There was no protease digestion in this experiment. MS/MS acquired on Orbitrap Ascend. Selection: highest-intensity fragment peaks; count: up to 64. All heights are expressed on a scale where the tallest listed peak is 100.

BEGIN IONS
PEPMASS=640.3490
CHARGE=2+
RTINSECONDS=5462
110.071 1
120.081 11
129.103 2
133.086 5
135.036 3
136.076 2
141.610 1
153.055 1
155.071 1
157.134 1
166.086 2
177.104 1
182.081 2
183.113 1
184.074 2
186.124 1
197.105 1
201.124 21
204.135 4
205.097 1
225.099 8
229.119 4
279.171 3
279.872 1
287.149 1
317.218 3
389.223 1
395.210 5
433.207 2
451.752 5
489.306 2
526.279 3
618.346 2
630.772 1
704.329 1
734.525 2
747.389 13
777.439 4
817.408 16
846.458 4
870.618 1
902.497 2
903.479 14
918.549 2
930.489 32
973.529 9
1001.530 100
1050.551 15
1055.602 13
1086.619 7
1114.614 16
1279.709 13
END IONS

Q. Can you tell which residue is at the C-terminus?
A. F, phenylalanine.

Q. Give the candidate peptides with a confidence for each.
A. SHHREGLLAIF
ID confidence: 99%

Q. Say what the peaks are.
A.
mz,ion
1001.530,b9
930.489,b8
1114.614,b10
817.408,b7
1055.602,y9
120.081,imm. F
973.529,a9
225.099,b2
1086.619,a10
279.171,y2
166.086,y1
918.549,y8
902.497,a8
110.071,imm. H
704.329,b6
197.105,a2
Apparently also in the isolation window: DIFGVEETAIGK/2 at m/z 639.83, with y2 204.135, b2 229.119, y3 317.218, b4 433.207, y5 489.306, y6 618.346, y7 747.389, y8 846.458, y9 903.479, y10 1050.551